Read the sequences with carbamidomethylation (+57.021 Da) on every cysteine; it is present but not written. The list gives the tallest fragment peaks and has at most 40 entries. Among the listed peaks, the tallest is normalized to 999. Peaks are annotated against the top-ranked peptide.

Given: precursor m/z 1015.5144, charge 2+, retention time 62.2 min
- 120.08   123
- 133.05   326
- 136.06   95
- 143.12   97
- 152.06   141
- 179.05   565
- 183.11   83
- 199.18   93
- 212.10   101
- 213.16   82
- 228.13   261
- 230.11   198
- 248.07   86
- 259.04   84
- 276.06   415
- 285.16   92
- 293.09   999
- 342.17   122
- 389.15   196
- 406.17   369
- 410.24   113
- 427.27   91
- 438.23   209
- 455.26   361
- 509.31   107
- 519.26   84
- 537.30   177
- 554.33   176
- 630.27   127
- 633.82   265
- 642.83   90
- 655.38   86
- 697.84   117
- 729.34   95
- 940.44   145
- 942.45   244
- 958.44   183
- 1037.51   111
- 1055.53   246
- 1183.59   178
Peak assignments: 179.05 y1 +C, 293.09 y2 +N, 406.17 y3 +L, 519.26 y4 +I, 228.13 b3 +AVG, 455.26 b5 +NI, 554.33 b6 +V, 655.38 b7 +T, 942.45 b10 +GDD, 1055.53 b11 +I, 1183.59 b12 +Q, 276.06 y2-NH3, 389.15 y3-NH3, 438.23 b5-NH3, 537.30 b6-NH3, 143.12 a2, 427.27 a5, 212.10 internal QT-H2O, 213.16 internal IV, 230.11 internal QT, 285.16 internal GNI
Best hit: AVGNIVTGDDIQTQVILNC
Reliability: 99%
Runners-up: none
Modified residues: only the fixed ones
Chemical formula: C85H144N24O31S
Calculated monoisotopic mass: 2029.0150 Da
Bond coverage: 11 of 18
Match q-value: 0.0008
Observed mass: 2029.014 Da
Order not shown by the fragments: A1-G3, N4-I5, G8-D10, T13-V15

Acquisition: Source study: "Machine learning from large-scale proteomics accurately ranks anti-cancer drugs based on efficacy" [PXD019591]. The sample comes from Homo sapiens. Digestion of the proteins employed trypsin. Acquired on Q Exactive Plus.